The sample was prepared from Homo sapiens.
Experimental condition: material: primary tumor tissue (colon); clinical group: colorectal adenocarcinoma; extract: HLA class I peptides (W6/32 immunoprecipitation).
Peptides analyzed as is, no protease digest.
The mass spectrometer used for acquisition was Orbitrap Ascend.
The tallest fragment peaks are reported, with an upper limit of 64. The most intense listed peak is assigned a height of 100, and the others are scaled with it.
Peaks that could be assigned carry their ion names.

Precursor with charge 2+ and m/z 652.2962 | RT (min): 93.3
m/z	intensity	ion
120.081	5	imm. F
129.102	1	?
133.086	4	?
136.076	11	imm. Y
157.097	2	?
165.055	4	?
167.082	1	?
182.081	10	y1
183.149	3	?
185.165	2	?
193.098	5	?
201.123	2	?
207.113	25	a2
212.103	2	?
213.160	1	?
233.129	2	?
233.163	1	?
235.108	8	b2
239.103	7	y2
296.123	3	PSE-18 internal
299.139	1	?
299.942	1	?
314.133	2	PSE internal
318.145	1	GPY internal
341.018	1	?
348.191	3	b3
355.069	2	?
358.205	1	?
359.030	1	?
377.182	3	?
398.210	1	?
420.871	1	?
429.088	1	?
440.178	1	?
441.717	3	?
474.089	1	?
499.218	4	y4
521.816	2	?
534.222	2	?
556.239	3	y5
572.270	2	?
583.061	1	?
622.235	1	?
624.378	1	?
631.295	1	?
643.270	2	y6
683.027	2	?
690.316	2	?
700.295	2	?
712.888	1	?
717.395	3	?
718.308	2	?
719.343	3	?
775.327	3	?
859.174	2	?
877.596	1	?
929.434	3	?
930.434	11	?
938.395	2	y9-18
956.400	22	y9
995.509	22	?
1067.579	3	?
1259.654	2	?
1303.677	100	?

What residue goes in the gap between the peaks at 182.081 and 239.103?
The step is 57.022; glycine (G) has residue mass 57.021 and matches it.

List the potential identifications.
SFLPSESGPYGY (prob. 0.99)

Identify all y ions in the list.
y1, y2, y4, y5, y6 and y9.